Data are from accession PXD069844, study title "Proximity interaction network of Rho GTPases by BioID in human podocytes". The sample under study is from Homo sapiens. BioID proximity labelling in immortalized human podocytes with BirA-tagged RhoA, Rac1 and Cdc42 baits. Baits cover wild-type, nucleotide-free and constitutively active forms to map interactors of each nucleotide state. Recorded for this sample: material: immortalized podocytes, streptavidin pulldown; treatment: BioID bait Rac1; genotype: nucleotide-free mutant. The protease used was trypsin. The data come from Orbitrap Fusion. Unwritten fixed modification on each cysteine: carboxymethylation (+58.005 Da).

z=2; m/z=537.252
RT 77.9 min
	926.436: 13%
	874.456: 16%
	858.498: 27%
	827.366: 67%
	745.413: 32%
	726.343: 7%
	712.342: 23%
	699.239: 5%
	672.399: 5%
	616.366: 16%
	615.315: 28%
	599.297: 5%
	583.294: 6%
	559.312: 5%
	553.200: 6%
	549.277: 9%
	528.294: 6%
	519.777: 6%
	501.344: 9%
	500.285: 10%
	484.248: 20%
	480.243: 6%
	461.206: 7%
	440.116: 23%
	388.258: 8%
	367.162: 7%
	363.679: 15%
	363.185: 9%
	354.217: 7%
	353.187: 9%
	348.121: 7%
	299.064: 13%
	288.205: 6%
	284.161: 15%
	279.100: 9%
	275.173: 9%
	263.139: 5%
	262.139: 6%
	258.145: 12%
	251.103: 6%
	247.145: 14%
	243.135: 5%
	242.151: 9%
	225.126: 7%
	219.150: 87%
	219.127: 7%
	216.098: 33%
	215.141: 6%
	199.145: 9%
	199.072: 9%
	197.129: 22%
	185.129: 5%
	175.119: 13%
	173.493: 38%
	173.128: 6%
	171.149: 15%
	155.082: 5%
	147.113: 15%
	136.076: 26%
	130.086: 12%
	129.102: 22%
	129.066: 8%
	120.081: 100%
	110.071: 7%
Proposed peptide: FVDYCLQK
Estimated confidence: almost certain
Modifications: only the fixed ones
Molecular formula: C49H72N10O15S
Intensity explained: 48%
Backbone bonds with an ion: 7 of 7
Protein match: Serine/threonine-protein kinase TAO3 (TAOK3, Q9H2K8)
Protein positions: 253-260
Species: Homo sapiens
Precursor neutral mass: 1072.489 Da
Order not shown by the fragments: none
Explained peaks: {"y1": 147.113, "y2": 275.173, "y3": 388.258, "y4": 549.277, "y5": 712.342, "y6": 827.366, "y7": 926.436, "b2": 247.145, "y1-H2O": 129.102, "y1-NH3": 130.086, "y2-NH3": 258.145, "a2": 219.150, "int(LQ)": 242.151, "int(DY-CO)": 251.103, "int(DY)": 279.100, "int(DYC)": 440.116, "int(DYCL)": 553.200, "F immonium": 120.081, "Y immonium": 136.076}